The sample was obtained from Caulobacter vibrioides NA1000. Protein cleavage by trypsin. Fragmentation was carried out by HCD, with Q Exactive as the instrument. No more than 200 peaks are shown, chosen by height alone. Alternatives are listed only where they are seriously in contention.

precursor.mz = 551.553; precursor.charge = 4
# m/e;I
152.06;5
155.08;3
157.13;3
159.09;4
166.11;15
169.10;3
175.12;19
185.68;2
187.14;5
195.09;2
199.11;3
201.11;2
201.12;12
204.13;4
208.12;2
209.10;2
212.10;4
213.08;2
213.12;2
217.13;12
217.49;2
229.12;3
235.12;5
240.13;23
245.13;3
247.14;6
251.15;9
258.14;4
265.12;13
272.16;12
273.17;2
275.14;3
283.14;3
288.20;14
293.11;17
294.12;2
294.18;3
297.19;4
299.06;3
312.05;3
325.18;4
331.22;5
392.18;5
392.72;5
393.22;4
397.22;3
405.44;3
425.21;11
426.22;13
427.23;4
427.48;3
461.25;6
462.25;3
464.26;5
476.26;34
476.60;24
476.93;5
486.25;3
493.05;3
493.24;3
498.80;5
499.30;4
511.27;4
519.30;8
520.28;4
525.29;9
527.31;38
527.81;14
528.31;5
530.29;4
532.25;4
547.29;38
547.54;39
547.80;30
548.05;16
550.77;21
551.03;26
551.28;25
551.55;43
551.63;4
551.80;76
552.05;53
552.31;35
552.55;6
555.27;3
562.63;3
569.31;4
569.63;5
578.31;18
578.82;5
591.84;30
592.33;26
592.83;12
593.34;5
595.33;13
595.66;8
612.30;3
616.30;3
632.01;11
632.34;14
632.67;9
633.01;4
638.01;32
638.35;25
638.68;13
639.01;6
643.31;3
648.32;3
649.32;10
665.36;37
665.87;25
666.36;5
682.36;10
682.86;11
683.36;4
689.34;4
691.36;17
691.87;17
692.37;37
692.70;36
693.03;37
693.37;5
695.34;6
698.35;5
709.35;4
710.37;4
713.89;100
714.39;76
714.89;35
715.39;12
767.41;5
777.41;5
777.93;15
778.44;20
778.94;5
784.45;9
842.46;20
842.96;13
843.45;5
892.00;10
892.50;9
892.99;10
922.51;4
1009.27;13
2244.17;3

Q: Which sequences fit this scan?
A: KYEVEKPFEGVLPNLERR
ID confidence: 99%

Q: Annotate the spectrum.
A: 175.12 (y1), 331.22 (y2), 166.11 (y2²⁺), 784.45 (y6), 392.72 (y6²⁺), 498.80 (y8²⁺), 527.31 (y9²⁺), 591.84 (y10²⁺), 665.36 (y11²⁺), 713.89 (y12²⁺), 476.26 (y12³⁺), 777.93 (y13²⁺), 842.46 (y14²⁺), 892.00 (y15²⁺), 638.01 (y16³⁺), 692.37 (y17³⁺), 520.28 (b4), 649.32 (b5), 777.41 (b6), 511.27 (b8²⁺), 710.37 (b12²⁺), 767.41 (y6-NH3), 275.14 (b2-NH3), 547.29 (parent-NH3⁴⁺), 551.55 (parent⁴⁺), 201.12 (int(EV-CO)), 212.10 (int(PN)), 217.13 (int(PF-CO)), 229.12 (int(EV)), 240.13 (int(EK-H2O)), 245.13 (int(PF)), 258.14 (int(EK)), 265.12 (int(YE-CO)), 293.11 (int(YE)), 325.18 (int(LPN)), 392.18 (int(YEV)), 486.25 (int(EVEK)), 294.12 (int(YE)+i), 393.22 (y6²⁺+i), 476.60 (y12³⁺+i), 476.93 (y12³⁺+2i), 499.30 (y8²⁺+i), 527.81 (y9²⁺+i), 528.31 (y9²⁺+2i), 547.54 (parent-NH3⁴⁺+i), 547.80 (parent-NH3⁴⁺+2i), 548.05 (parent-NH3⁴⁺+3i), 551.80 (parent⁴⁺+i), 552.05 (parent⁴⁺+2i), 592.33 (y10²⁺+i), 592.83 (y10²⁺+2i), 593.34 (y10²⁺+3i), 638.35 (y16³⁺+i), 638.68 (y16³⁺+2i), 639.01 (y16³⁺+3i), 665.87 (y11²⁺+i), 692.70 (y17³⁺+i), 693.03 (y17³⁺+2i), 693.37 (y17³⁺+3i), 714.39 (y12²⁺+i), 714.89 (y12²⁺+2i), 715.39 (y12²⁺+3i), 778.44 (y13²⁺+i), 778.94 (y13²⁺+2i), 842.96 (y14²⁺+i), 892.50 (y15²⁺+i)

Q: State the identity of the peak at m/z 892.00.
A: m/z 892.00 is assigned as y15²⁺, that is, the last 15 residues (VEKPFEGVLPNLERR), charge 2+.